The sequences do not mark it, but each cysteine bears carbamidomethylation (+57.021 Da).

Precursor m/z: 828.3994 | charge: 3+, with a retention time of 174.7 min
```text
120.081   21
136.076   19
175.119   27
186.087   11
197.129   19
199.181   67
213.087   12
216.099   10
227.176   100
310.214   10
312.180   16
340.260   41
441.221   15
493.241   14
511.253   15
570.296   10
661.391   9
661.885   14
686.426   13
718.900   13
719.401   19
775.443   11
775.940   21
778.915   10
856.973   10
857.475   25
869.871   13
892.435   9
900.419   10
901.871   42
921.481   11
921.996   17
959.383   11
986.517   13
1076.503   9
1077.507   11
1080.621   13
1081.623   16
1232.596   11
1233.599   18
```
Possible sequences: {"ILLLLDPDSFDEYDM[Oxidation]FVEHR": "90%"}
Theoretical neutral mass: 2482.1726 Da; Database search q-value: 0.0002; Order not fixed by the main ion series: P7-V17
Fragment annotation: {"imm(F)": 120.081, "imm(Y)": 136.076, "y1": 175.119, "a2": 199.181, "int(DP)": 213.087, "b2": 227.176, "y2": 312.180, "b3": 340.260, "y3": 441.221, "y14-CH4SO^2": 869.871, "y14^2": 901.871, "y15^2": 959.383}

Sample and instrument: Protease: trypsin. The fragmentation method was HCD, and the measurements were made on Q Exactive.